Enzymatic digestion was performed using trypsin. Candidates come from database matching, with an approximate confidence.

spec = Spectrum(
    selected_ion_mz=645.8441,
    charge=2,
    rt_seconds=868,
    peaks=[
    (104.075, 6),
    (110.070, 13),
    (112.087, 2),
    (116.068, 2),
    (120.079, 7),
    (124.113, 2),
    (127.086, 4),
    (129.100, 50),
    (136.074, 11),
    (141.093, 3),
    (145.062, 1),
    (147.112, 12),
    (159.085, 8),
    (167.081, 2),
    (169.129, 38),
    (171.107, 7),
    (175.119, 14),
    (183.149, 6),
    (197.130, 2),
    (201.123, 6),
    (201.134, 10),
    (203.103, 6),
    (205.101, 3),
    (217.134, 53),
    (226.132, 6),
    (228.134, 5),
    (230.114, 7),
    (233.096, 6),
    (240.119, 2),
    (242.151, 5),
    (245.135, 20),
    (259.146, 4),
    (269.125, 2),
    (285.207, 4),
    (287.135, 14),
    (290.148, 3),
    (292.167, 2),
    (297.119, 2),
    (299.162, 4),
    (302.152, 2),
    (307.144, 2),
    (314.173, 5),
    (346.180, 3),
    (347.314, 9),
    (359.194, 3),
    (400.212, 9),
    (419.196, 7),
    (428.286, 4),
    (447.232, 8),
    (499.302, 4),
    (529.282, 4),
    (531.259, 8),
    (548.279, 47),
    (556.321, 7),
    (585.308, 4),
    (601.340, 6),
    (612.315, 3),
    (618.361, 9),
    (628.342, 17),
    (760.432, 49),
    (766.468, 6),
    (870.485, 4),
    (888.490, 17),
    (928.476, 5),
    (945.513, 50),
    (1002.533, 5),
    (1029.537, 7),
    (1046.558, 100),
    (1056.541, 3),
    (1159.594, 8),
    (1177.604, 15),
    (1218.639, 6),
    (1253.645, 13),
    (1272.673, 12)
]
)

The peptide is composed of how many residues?
It contains 12 residues.

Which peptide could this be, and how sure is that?
IMTGQLVTQSGR
Probability correct: 99%
Other candidates: none

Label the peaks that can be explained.
1046.558 → y10+
217.134 → a2+
945.513 → y9+
760.432 → y7+
548.279 → y5+
245.135 → b2+
888.490 → y8+
1177.604 → y11+
287.135 → int(TGQ)
175.119 → y1+
447.232 → y4+
531.259 → b5+
1159.594 → y11-H2O+
230.114 → int(TQ)
1029.537 → y10-NH3+
233.096 → int(MT)
201.123 → int(VT)
928.476 → y9-NH3+
242.151 → int(QL)
870.485 → y8-H2O+
346.180 → b3+
205.101 → int(MT-CO)
112.087 → immonium R-NH3
269.125 → int(TGQ-H2O)
145.062 → int(SG)